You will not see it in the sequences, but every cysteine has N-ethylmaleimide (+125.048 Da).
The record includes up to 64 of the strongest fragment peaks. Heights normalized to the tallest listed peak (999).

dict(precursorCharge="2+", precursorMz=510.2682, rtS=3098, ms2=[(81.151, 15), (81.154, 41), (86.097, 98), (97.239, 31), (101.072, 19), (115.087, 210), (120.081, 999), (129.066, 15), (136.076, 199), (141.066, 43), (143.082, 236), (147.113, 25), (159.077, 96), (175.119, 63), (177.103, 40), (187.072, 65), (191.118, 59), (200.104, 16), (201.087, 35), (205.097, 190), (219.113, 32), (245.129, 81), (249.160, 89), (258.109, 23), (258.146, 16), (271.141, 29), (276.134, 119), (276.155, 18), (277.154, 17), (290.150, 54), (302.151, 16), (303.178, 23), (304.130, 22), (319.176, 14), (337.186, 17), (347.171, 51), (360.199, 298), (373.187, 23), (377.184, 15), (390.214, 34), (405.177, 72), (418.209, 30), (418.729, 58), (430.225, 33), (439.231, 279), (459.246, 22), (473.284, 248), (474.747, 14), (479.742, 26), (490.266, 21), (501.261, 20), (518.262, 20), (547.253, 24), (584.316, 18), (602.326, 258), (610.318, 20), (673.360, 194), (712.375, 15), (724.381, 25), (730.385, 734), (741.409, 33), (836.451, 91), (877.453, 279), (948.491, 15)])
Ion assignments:
y1 +R: 175.119
y2 +Q: 303.178
y3 +G: 360.199
y4 +I: 473.284
y5 +E: 602.326
y6 +A: 673.360
y6 2+: 337.186
y7 +G: 730.385
y8 +F: 877.453
y8 2+: 439.231
y9 +A: 948.491
y9 2+: 474.747
b2 +AA: 143.082
b3 +F: 290.150
b4 +G: 347.171
b5 +A: 418.209
b6 +E: 547.253
y5-H2O: 584.316
y7-H2O: 712.375
y8-H2O 2+: 430.225
a2: 115.087
a4: 319.176
a5: 390.214
precursor-H2O 2+: 501.261
int. GA: 129.066
int. FG-CO: 177.103
int. AF-CO: 191.118
int. AE: 201.087
int. FG: 205.097
int. AF: 219.113
int. GAE: 258.109
int. AFG: 276.134
int. FGAE: 405.177
Imm-L/I: 86.097
Imm-Q: 101.072
Imm-F: 120.081
Candidate sequences:
  AAFGAEIGQR | confident
Modifications: none
Precursor mass error: +2.2 ppm

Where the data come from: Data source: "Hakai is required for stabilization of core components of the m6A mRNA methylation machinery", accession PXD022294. Sample source (organism): Drosophila melanogaster. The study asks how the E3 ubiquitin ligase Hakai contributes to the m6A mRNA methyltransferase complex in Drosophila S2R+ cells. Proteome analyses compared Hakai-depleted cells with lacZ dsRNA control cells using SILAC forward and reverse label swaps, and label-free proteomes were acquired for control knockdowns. Recorded for this sample: strain: S2R+; material: cells; silac mix: Hakai knockdown (heavy) vs lacZ control knockdown (light), forward. Cleaved with trypsin. The spectra come from Q Exactive Plus, and fragmentation was by HCD.